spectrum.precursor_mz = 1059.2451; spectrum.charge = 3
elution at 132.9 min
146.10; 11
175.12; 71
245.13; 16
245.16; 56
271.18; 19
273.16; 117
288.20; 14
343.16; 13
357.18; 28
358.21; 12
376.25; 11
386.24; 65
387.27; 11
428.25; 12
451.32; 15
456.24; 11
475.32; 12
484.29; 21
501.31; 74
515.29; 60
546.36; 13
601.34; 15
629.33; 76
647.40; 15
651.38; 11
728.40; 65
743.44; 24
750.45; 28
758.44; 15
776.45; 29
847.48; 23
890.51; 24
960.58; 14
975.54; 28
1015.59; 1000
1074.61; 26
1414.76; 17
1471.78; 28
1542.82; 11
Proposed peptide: (+304.21)-AVATEAQVPFLAMAGPEFVEVIGGLGAAR (strong)
Mods: a TMTpro tag on the N-terminus
Mass error: +2.0 ppm
Measured neutral mass: 3174.713 Da
Order not shown by the fragments: P9-M13, P16-I22, G23-A28
Fragment matches:
175.12 → y1
776.45 → b5
1471.78 → y15
975.54 → b7
1074.61 → b8
847.48 → b6
1414.76 → y14
647.40 → b4
758.44 → b5-H2O
601.34 → y7
546.36 → b3
475.32 → b2
376.25 → b1
1542.82 → y16

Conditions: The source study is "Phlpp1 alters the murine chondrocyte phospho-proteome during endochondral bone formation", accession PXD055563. The sample comes from Mus musculus. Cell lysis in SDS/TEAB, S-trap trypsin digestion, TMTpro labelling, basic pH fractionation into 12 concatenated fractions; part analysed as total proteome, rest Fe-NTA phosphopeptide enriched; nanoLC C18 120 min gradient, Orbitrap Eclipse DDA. Sample details: material: chondrocytes; extract: total protein (unenriched); fraction: 01. The protein sample was treated with trypsin for digestion.